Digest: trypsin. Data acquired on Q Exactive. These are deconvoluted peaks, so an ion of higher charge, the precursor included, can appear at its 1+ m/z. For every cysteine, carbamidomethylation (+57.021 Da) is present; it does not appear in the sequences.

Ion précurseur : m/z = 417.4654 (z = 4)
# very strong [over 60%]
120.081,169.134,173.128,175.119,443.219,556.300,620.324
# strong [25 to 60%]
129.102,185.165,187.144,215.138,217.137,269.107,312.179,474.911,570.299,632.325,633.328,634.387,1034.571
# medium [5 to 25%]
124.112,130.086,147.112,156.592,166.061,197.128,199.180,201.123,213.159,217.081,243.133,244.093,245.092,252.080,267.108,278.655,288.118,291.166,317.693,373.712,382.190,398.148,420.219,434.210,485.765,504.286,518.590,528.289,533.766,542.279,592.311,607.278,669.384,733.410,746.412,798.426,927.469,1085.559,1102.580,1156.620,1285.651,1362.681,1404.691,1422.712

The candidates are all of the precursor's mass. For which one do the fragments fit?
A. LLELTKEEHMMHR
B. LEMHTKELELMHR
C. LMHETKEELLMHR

Option C.

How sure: confident, 99%
Annotation:
- 156.592: y2++
- 175.119: y1+
- 217.137: a2+
- 278.655: y4++
- 312.179: y2+
- 382.190: b3+
- 398.148: internal-MHE
- 443.219: y3+
- 474.911: y11+++
- 518.590: y12+++
- 528.289: y8++
- 556.300: y4+
- 570.299: y9-NH3++
- 669.384: y5+
- 798.426: y6+
- 927.469: y7+
- 1156.620: y9+
- 1285.651: y10+
- 1404.691: y11-H2O+
- 1422.712: y11+